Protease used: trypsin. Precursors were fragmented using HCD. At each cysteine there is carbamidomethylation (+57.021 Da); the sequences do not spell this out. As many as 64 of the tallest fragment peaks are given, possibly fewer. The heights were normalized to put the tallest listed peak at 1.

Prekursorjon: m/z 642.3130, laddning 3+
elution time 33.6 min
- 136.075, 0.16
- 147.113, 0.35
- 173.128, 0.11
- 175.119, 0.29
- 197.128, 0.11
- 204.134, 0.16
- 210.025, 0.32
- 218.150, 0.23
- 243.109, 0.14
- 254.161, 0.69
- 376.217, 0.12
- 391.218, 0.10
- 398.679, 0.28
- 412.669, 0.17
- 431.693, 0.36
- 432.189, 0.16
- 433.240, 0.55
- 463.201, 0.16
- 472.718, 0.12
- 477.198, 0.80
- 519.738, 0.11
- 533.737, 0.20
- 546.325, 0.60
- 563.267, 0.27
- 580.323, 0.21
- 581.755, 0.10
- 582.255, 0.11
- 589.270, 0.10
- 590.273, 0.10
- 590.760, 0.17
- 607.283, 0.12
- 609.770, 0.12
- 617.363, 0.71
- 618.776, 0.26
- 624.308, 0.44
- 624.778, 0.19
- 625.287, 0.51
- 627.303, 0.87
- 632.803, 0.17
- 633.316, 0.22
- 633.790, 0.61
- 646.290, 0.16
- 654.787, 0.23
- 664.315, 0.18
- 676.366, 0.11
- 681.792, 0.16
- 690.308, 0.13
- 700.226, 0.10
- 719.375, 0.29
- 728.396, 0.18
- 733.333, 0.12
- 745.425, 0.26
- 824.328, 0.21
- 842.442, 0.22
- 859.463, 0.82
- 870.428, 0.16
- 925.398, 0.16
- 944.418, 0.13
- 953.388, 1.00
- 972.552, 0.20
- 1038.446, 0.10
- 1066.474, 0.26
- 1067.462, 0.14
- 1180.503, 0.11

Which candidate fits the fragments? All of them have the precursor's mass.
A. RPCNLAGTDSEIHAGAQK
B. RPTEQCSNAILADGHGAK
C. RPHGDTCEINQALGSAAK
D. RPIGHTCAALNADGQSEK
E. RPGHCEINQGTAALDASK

Candidate C: RPHGDTCEINQALGSAAK.

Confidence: 99%
Peak annotations: 147.113 y1 | 218.150 y2 | 376.217 y4 | 433.240 y5 | 546.325 y6 | 617.363 y7 | 745.425 y8 | 859.463 y9 | 972.552 y10 | 254.161 b2 | 391.218 b3 | 563.267 b5 | 664.315 b6 | 953.388 b8 | 477.198 b8(2+) | 1066.474 b9 | 533.737 b9(2+) | 1180.503 b10 | 590.760 b10(2+) | 654.787 b11(2+) | 690.308 b12(2+) | 728.396 y8-NH3 | 842.442 y9-NH3 | 581.755 b10-H2O(2+) | 582.255 b10-NH3(2+) | 681.792 b12-NH3(2+) | 925.398 a8 | 243.109 internal NQ